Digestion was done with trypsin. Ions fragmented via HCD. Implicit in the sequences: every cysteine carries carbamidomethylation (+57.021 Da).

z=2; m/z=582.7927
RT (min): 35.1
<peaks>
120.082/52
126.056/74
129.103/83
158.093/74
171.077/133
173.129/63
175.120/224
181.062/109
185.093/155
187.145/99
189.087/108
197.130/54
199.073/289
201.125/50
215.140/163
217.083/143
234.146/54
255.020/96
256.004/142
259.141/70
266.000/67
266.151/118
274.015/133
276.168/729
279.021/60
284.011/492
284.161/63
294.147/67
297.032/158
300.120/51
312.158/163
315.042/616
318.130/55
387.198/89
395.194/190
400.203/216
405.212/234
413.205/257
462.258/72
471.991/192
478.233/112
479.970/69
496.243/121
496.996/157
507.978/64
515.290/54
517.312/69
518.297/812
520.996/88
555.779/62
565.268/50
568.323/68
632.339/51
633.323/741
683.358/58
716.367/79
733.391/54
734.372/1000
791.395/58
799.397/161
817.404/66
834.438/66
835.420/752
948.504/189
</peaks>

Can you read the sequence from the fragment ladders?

With m/z 582.7927 and charge 2+, the precursor has a neutral mass of 1163.571 Da.

y ions in order from the C-terminus, measured from water plus a proton (19.018):
y1 175.120: +156.102 = R
y2 276.168: +101.048 = T
y3 405.212: +129.044 = tentatively E
y4 518.297: +113.085 = L/I
y5 633.323: +115.026 = D
y6 734.372: +101.049 = T
y7 835.420: +101.048 = T
y8 948.504: +113.084 = L/I
Remaining mass between the last y ion and MH+: 216.07 = a gap (could be D + T, or E + S, in either order)

The steps fix <gap 216.07>LTTDL<gap 129.044>TR, where a mass stands for residues that they leave open. Each L may be isoleucine.

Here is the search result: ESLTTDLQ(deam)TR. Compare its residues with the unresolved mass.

Gap 216.07 -> ES (216.075)
Gap 129.044 -> Q(deam) (129.043)
Total: 1163.567 Da calculated, 1163.571 Da from the precursor.

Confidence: confident
Fragment matches:
ion	m/z
y6	734.372
y4	518.297
y7	835.420
y5	633.323
y2	276.168
b2-H2O	199.073
b4-H2O	413.205
y3	405.212
y1	175.120
y8	948.504
b3-H2O	312.158
LT internal	215.140
b2	217.083
a2	189.087
LT-CO internal	187.145
y3-H2O	387.198
y6-H2O	716.367
y1-NH3	158.093
y2-NH3	259.141
y7-H2O	817.404
SL-CO internal	173.129
TTD internal	318.130
LT-H2O internal	197.130
TTD-H2O internal	300.120
SL internal	201.125